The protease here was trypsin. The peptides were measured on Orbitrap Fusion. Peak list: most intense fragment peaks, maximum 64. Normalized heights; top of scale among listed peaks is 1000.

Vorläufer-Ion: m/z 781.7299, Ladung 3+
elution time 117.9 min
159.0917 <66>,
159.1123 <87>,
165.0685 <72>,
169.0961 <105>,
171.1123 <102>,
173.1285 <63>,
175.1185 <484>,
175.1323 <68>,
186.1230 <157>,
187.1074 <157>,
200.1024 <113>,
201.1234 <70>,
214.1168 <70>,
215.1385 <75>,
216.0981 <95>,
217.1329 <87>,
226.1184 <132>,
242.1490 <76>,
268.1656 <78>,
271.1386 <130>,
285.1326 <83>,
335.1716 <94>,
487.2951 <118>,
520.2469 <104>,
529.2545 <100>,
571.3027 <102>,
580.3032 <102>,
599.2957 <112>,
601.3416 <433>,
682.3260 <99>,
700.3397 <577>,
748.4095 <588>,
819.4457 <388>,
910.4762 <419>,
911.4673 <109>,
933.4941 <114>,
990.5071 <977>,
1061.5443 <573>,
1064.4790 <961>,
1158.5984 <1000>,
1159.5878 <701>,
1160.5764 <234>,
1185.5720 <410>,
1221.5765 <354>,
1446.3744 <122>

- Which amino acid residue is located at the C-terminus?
  That is arginine (R).

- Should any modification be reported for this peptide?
  Yes; oxidation on M10.

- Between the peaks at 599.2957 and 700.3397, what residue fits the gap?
  Taking the difference yields 101.0440, in agreement with threonine (T), residue mass 101.0477.

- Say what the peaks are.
  y_1+ 175.1185, y_4+ 487.2951, y_5+ 601.3416, y_6+ 748.4095, y_7+ 819.4457, y_8+ 933.4941, y_9+ 990.5071, y_10+ 1061.5443, y_11+ 1158.5984, b_2+ 187.1074, b_6+ 599.2957, b_7+ 700.3397, b_9+ 910.4762, b_10++ 529.2545, b_11+ 1185.5720, b_2-H2O+ 169.0961, b_3-H2O+ 226.1184, b_7-H2O+ 682.3260, b_10-H2O++ 520.2469, a_2+ 159.1123, internal-AQ 200.1024, internal-SGA 216.0981, internal-QL 242.1490, internal-FH 285.1326

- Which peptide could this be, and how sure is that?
  VSGAFHTPLM(ox)QPAGNAFNAQLR 99%

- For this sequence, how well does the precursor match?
  Against the calculated m/z of 781.7269, the error is +3.8 ppm.

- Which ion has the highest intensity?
  It is y_11+ at m/z 1158.5984: the last 11 residues (PAGNAFNAQLR), charge 1+.